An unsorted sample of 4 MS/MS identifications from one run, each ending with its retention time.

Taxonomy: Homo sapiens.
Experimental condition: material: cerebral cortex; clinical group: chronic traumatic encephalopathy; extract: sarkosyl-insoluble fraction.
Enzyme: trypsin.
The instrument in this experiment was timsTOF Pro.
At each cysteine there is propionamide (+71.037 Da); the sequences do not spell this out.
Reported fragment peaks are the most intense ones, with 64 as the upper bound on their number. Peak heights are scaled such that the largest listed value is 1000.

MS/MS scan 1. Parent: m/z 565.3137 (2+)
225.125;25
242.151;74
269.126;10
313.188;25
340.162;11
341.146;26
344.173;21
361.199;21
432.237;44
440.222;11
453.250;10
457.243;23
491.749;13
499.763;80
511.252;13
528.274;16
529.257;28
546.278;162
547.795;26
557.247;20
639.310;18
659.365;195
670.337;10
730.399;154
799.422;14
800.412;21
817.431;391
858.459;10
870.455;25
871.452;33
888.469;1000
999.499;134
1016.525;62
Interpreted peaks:
- y2 +WR, 361.199
- y3 +A, 432.237
- y4 +N, 546.278
- y5 +L, 659.365
- y6 +A, 730.399
- y7 +S, 817.431
- y8 +A, 888.469
- y9 +Q, 1016.525
- b2 +LQ, 242.151
- b3 +A, 313.188
- y2-NH3, 344.173
- y4-NH3, 529.257
- y7-H2O, 799.422
- y7-NH3, 800.412
- y8-H2O, 870.455
- y8-NH3, 871.452
- y9-NH3, 999.499
- y9-H2O^2, 499.763
- b2-NH3, 225.125
- b5-H2O, 453.250
Shortlist:
- LQASALNAWR | 99%
Eluted at 47.8 min

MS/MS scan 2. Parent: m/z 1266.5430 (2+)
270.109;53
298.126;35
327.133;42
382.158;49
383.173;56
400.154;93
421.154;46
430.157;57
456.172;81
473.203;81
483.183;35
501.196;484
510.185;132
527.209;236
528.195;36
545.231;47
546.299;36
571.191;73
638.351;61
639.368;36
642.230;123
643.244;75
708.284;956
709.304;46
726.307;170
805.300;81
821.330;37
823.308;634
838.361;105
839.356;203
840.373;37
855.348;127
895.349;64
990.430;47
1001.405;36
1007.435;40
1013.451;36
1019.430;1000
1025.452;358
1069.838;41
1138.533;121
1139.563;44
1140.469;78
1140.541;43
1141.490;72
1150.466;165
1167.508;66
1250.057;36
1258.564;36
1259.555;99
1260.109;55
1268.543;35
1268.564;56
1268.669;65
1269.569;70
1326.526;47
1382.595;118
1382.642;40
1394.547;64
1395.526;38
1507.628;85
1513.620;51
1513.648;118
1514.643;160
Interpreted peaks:
- y3 +EAY, 382.158
- y6 +PDN, 708.284
- y7 +D, 823.308
- y9 +PV, 1019.430
- y10 +M, 1150.466
- y12 +ED, 1394.547
- y13 +L, 1507.628
- b4, 430.157
- b5 +A, 501.196
- b7 +PQ, 726.307
- b8 +E, 855.348
- b10 +GI, 1025.452
- b11 +L, 1138.533
- b13 +ED, 1382.595
- b14 +M, 1513.648
- y7-H2O, 805.300
- y9-H2O, 1001.405
- b5-H2O, 483.183
- b9-NH3, 895.349
- b10-H2O, 1007.435
- a5, 473.203
- int PDNE, 456.172
- int PDNEA, 527.209
- int PQEGIL, 638.351
- b14 iso1, 1514.643
Shortlist:
- NEEGAPQEGILEDMPVDPDNEAY | 99%
Eluted at 86.8 min

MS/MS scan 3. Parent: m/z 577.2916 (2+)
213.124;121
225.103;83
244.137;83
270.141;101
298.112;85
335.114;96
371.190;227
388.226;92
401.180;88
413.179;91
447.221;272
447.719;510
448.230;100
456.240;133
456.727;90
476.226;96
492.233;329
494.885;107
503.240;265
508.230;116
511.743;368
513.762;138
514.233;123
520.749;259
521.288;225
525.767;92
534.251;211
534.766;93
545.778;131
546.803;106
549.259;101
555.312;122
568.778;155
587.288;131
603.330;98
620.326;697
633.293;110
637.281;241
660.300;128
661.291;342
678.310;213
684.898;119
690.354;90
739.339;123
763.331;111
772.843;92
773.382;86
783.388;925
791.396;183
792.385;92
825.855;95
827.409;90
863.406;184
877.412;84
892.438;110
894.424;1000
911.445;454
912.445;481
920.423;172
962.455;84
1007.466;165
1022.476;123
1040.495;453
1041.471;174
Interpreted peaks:
- y4, 492.233
- y5 +K, 620.326
- y6 +Y, 783.388
- y7 +Q, 911.445
- y8 +E, 1040.495
- y8^2, 520.749
- b3 +LEQ, 371.190
- b4 +Y, 534.251
- b6 +KE, 791.396
- b7 +E, 920.423
- b8 +S, 1007.466
- y7-NH3, 894.424
- y7-H2O^2, 447.221
- y7-NH3^2, 447.719
- y8-H2O, 1022.476
- y8-H2O^2, 511.743
- b6-H2O, 773.382
- a7, 892.438
- precursor-NH3^2, 568.778
- y7 iso1, 912.445
Shortlist:
- LEQYKEESK | 99%
Eluted at 19.7 min

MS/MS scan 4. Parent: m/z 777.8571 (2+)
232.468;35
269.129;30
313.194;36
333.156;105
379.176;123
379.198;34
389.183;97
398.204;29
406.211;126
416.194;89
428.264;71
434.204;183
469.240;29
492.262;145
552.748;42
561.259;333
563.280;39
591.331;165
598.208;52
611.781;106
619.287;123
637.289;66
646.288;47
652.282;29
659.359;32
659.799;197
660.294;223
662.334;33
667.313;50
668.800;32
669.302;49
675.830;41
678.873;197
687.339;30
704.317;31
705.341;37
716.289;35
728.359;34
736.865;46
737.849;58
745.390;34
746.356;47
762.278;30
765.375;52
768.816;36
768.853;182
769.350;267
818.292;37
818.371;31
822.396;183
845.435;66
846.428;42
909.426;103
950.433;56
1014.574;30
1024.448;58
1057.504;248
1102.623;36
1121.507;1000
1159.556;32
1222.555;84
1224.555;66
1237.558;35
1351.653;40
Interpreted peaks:
- y3 +GM(ox)R, 379.176
- y4 +L, 492.262
- y5 +V, 591.331
- y6 +C, 765.375
- y7 +G, 822.396
- y8 +S, 909.426
- y9 +D, 1024.448
- y10 +P, 1121.507
- y10^2, 561.259
- y11 +T, 1222.555
- y11^2, 611.781
- y12^2 +N, 668.800
- y13^2 +A, 704.317
- b3 +FAN, 333.156
- b4 +T, 434.204
- b6 +PD, 646.288
- y4-CH4SO, 428.264
- y8-CH4SO, 845.435
- y10-CH4SO, 1057.504
- y10-NH3^2, 552.748
- y12-H2O^2, 659.799
- y12-NH3^2, 660.294
- b4-H2O, 416.194
- b7-NH3, 716.289
- a4, 406.211
- precursor-H2O^2, 768.853
- precursor-NH3^2, 769.350
- y12^2 iso1, 669.302
Shortlist:
- FANTPDSGCVLGM(ox)R | 99%
Eluted at 41.8 min